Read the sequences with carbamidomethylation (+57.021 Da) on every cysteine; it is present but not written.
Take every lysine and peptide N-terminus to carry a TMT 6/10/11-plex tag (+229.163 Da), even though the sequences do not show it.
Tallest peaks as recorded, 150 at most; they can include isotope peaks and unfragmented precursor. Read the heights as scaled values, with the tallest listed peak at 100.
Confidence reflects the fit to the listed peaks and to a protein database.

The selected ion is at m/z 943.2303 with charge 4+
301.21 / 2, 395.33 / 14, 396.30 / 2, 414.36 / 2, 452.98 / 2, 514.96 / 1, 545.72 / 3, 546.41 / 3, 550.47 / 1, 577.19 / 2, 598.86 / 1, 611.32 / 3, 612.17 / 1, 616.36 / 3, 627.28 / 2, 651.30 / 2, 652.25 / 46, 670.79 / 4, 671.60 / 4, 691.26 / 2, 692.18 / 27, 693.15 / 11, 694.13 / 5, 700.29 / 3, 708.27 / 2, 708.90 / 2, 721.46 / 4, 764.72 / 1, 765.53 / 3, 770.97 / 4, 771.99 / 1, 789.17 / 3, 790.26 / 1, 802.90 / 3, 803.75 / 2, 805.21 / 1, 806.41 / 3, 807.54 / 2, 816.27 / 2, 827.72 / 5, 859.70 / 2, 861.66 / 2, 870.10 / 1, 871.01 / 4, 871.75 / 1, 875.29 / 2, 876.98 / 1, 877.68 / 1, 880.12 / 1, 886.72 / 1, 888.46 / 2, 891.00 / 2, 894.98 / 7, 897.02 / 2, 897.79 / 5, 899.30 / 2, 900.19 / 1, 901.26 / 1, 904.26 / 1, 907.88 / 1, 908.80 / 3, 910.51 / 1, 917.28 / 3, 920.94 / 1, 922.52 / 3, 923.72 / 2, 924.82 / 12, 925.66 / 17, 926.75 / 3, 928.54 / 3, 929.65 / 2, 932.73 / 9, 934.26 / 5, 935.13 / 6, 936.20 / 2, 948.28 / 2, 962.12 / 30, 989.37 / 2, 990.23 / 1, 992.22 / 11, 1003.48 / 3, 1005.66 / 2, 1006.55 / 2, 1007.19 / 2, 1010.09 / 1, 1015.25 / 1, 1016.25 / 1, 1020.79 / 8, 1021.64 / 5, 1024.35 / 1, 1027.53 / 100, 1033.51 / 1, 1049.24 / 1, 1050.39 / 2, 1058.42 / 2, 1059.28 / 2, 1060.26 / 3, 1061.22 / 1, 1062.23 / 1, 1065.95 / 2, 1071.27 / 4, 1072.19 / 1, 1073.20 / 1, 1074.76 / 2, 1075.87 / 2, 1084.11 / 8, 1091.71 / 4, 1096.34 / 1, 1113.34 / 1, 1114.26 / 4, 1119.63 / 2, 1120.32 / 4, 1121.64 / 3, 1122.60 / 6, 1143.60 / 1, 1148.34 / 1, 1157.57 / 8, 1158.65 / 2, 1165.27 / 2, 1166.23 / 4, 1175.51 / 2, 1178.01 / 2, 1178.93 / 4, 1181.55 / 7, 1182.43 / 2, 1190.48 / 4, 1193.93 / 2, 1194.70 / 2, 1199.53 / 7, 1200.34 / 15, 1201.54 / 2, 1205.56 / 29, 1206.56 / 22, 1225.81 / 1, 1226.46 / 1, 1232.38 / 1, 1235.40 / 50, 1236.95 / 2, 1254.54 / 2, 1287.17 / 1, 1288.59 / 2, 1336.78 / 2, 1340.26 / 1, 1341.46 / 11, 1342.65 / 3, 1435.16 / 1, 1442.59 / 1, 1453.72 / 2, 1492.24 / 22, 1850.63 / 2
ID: AIYDIERPDLITYEPFYTSGYEDKQER (0.99)
Modifications: only the fixed ones; Molecular formula: C166[13C]8H259N37[15N]2O54; Calculated mass: 3768.8929 Da; Error: -0.2 ppm; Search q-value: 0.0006; Organism: Mus musculus; Observed mass: 3768.892 Da
Peak identities: 395.33 = y4++, 414.36 = b2+, 652.25 = b9++, 670.79 = y9++, 692.18 = b4+, 693.15 = b4+ isotope, 721.46 = y10++, 802.90 = y11++, 897.02 = b13++, 924.82 = y13++, 1071.27 = y15++, 1121.64 = y16++, 1157.57 = y26+++, 1165.27 = b17++, 1178.01 = y17++

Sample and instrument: The sample derives from Mus musculus. Protease: trypsin. Tandem mass spectra were obtained by CID. Fragment m/z values are accurate only to about 0.5.